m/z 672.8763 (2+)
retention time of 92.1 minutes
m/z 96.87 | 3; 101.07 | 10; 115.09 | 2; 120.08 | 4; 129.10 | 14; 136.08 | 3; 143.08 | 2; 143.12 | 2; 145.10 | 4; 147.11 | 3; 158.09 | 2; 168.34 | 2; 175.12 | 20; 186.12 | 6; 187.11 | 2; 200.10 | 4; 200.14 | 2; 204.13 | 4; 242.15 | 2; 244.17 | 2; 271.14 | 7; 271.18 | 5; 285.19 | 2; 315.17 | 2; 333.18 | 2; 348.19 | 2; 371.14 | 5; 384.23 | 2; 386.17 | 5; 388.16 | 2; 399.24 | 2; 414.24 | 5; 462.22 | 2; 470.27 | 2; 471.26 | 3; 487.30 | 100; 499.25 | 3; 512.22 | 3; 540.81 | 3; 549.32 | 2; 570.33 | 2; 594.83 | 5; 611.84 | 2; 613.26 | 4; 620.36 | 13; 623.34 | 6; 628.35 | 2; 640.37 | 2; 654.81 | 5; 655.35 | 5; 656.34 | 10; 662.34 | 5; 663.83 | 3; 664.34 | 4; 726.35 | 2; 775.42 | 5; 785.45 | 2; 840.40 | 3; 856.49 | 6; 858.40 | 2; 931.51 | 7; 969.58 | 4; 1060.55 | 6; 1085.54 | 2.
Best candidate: VGKEGVISLEEGK
Estimated confidence: confident
Runners-up: n/a
Modifications: none
Formula: C58H101N15O21
Explained intensity: 23%
Bond coverage: 11 of 12
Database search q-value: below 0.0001
Measured neutral mass: 1343.738 Da
Peak annotations: a2 129.10, y1 147.11, y2-18 186.12, y2-17 187.11, y2 204.13, b3 285.19, y3-18 315.17, y3 333.18, b4 414.24, y4 462.22, b5 471.26, b6 570.33, y11^2 594.83, y12^2 623.34, y6 662.34, y7 775.42, y9 931.51, y10 1060.55

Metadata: Cleavage enzyme: trypsin. MS2 spectra: HCD, acquired on Q Exactive.